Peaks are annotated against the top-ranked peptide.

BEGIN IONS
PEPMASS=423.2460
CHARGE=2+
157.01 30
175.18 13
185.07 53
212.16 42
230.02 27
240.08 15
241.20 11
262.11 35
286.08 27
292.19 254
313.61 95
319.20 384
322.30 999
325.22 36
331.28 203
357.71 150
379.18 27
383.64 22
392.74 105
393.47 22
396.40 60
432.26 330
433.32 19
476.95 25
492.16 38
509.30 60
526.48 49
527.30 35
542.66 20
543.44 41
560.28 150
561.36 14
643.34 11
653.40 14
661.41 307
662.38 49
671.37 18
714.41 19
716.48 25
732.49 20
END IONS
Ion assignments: 185.07 b2, 262.11 y2, 286.08 b3, 319.20 y3, 322.30 y6-H2O(2+), 331.28 y6(2+), 357.71 y7-H2O(2+), 432.26 y4, 433.32 y4 M+1, 509.30 b5-H2O, 527.30 b5, 560.28 y5, 561.36 y5 M+1, 661.41 y6, 662.38 y6 M+1, 671.37 b7, 714.41 y7-H2O
Top hit: LATQIGSR (firm)
Modified residues: none | Calculated monoisotopic mass: 844.4767 Da | Intensity explained: 74% | Bonds covered: 6 of 7 | Measured neutral mass: 844.477 Da

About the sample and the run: Species sampled: Bacillus subtilis subsp. subtilis str. 168. The sample: strain: 168; material: cells; medium: LB; extract: anti-FLAG affinity pull-down, in-gel tryptic digest. The digestion used trypsin. These spectra were measured on Q Exactive Plus. Expect fragment mass errors of up to 0.5 m/z.